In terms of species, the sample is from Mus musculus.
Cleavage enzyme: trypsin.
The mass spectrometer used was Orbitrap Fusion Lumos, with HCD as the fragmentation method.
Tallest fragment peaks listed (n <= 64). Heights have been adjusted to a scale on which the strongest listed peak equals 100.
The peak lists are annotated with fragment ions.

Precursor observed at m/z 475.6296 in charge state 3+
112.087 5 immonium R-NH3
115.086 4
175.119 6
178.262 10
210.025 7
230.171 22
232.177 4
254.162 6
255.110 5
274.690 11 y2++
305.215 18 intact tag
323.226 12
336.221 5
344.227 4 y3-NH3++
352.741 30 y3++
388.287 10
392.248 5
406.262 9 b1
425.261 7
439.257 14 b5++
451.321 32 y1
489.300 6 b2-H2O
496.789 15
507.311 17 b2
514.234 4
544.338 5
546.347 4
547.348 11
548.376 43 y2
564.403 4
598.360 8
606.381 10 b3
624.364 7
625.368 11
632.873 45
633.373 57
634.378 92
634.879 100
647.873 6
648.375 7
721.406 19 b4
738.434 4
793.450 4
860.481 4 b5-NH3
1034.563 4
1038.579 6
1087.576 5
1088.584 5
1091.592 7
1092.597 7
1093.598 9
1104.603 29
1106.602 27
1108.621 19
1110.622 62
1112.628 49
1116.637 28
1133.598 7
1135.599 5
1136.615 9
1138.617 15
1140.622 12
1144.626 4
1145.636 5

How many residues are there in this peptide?
7 residues in total.

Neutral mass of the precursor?
Evaluating 3 × (m/z − 1.00728) gives 1423.867 Da.

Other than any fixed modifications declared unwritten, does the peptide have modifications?
Yep: a TMTpro tag on the N-terminus and a TMTpro tag on K7.

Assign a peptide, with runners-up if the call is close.
* [TMTpro]-TTVDRPK[TMTpro], 99%

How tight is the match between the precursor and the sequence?
Theoretical m/z 475.6287; mass error +1.8 ppm.